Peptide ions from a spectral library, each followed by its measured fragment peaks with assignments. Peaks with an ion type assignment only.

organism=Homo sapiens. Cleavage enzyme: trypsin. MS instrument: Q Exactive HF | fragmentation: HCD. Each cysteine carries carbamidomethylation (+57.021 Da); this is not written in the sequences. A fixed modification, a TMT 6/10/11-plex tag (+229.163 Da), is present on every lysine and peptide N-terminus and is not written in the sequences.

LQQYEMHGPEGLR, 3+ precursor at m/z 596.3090
{101.071, 78} "immonium Q"
{102.055, 132} "immonium E"
{104.053, 189} "immonium M"
{110.071, 1000} "immonium H"
{136.075, 519} "immonium Y"
{175.119, 144} "y1"
{195.087, 66} "int(HG)"
{230.169, 108} "whole tag"
{269.106, 57} "int(MH)"
{343.254, 70} "b1"
{345.223, 111} "y3"
{383.202, 243} "y7²⁺"
{471.312, 101} "b2"
{571.319, 224} "y5"
{599.369, 220} "b3"
{628.340, 580} "y6"
{762.433, 89} "b4"
{765.398, 175} "y7"
{891.475, 240} "b5"
{896.439, 72} "y8"
{1022.515, 151} "b6"
Confidence: firm

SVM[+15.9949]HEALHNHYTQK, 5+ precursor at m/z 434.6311
{101.071, 189} "immonium Q"
{110.072, 932} "immonium H"
{136.076, 1000} "immonium Y"
{230.170, 257} "whole tag"
{244.157, 86} "y2-NH3²⁺"
{252.109, 96} "int(HN)"
{317.202, 75} "b1"
{350.686, 90} "b4²⁺"
{376.276, 896} "y1"
{388.276, 94} "a2"
{415.204, 137} "b5²⁺"
{416.272, 259} "b2"
{450.726, 133} "b6²⁺"
{467.902, 134} "b10³⁺"
{487.308, 381} "y2-NH3"
{499.309, 72} "b3-CH4SO"
{504.335, 286} "y2"
{632.819, 83} "b9²⁺"
Confidence: firm

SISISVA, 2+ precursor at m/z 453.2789
{173.128, 533} "int(IS-CO)"
{183.113, 150} "int(IS-H2O)"
{189.123, 823} "y2"
{201.123, 313} "int(IS)"
{230.170, 124} "whole tag"
{430.287, 342} "b2"
{499.308, 281} "b3-H2O"
{517.318, 1000} "b3"
{602.411, 124} "a4"
{612.391, 135} "b4-H2O"
{630.403, 623} "b4"
{689.439, 93} "a5"
{699.425, 894} "b5-H2O"
{717.435, 701} "b5"
Confidence: good

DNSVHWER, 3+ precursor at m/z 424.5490
{110.071, 1000} "immonium H"
{112.087, 28} "immonium R-NH3"
{159.092, 76} "immonium W"
{175.119, 216} "y1"
{296.150, 33} "int(HW-CO)"
{304.161, 102} "y2"
{314.153, 345} "y4²⁺"
{324.145, 51} "int(HW)"
{345.196, 86} "b1"
{391.703, 21} "b5²⁺"
{418.546, 20} "prec-H2O³⁺"
{418.878, 21} "prec-NH3³⁺"
{459.240, 162} "b2"
{473.215, 24} "y3-NH3"
{490.240, 502} "y3"
{518.276, 89} "a3"
{528.260, 77} "b3-H2O"
{546.272, 399} "b3"
{610.276, 21} "y4-NH3"
{617.346, 106} "a4"
{627.298, 308} "y4"
{645.340, 177} "b4"
Confidence: firm